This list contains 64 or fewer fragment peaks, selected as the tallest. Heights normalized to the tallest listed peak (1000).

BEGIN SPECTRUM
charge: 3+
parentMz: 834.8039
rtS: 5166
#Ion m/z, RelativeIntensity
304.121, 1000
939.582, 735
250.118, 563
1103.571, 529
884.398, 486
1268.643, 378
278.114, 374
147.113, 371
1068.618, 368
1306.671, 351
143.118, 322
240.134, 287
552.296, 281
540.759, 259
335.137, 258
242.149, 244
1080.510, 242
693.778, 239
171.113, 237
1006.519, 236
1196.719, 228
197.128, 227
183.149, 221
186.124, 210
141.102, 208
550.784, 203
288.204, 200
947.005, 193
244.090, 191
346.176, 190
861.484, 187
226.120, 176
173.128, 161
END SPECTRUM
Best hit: AWRDPEEPVLLKEPVVLALAEK [0.90]
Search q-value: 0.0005
Protein match: Aldo-keto reductase family 1 member A1 (AKR1A1, Q3ZCJ2)
Protein positions: 219-240
Precursor neutral mass: 2501.390 Da
Order not fixed by the main ion series: A1-E7, P8-V9, P14-E21
Peak assignments:
147.113	y1
540.759	b9++
884.398	b7
939.582	y9
1068.618	y10
1080.510	b9
1196.719	y11
1306.671	b11

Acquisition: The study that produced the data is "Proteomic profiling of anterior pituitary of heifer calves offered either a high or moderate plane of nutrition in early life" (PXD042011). Sample: Bos taurus. Recorded for this sample: material: anterior pituitary; time: 21 weeks of age. The protease here was trypsin. Instrument: Q Exactive HF; fragmentation: HCD.